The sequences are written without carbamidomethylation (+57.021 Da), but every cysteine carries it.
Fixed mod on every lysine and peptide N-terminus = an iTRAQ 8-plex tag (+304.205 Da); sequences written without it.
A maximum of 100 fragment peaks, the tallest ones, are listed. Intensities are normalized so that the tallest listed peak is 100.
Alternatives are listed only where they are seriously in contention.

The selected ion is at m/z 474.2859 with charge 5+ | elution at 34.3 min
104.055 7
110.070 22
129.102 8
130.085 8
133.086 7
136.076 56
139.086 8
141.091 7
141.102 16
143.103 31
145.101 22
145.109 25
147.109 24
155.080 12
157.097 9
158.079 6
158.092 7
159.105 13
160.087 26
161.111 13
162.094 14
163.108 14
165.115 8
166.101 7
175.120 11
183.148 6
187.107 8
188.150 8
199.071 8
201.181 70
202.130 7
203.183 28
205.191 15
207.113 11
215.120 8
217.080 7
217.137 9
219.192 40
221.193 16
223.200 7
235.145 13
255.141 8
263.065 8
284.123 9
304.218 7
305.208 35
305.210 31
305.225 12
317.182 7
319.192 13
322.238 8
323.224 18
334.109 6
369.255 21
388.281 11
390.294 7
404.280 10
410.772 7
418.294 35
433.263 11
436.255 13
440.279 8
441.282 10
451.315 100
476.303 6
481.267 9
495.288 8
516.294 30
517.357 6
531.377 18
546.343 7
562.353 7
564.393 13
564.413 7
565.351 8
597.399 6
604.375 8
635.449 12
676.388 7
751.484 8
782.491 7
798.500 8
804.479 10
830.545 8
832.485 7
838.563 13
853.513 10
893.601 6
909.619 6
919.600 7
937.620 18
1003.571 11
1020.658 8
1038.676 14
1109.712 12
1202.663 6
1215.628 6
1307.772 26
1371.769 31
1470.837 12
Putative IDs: {"KTVTAM(+15.99)DVVYALK": "99%"}
Chemical formula: C86[13C]21H183N24[15N]3O29S
Calculated monoisotopic mass: 2366.4011 Da
Precursor error: -3.4 ppm
Matched intensity: 28%
Precursor neutral mass: 2366.393 Da
Stretches of unproven order: M6-D7
Annotation: {"y_1": 451.315, "y_2": 564.393, "y_3": 635.449, "y_4": 798.500, "b_1++": 369.255, "b_2": 838.563, "b_3": 937.620, "b_4": 1038.676, "b_5": 1109.712, "b_7": 1371.769, "b_8": 1470.837, "b_2-H2O++": 410.772, "b_4-H2O": 1020.658, "b_7-CH4SO": 1307.772, "a_3": 909.619, "immonium M": 104.055, "immonium Y": 136.076, "whole tag": 305.210}

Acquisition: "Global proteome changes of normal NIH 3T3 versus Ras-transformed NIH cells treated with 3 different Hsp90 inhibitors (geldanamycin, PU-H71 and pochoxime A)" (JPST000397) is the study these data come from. This sample is of Mus musculus origin. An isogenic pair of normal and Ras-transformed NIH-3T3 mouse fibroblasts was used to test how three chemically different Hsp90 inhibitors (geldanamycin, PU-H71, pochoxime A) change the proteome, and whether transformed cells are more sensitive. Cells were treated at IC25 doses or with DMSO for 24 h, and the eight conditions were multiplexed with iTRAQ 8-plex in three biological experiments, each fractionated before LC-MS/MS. Conditions of this sample: material: cultured fibroblast cells; time: 24 h treatment; medium: DMEM with 10% fetal bovine serum; mixed in run: normal NIH-3T3 and Ras-transformed NIH-3T3 cells treated with vehicle (DMSO), geldanamycin, PU-H71 or pochoxime A. Enzyme used for proteolysis: trypsin. Measurements were performed with TripleTOF 5600 as the instrument.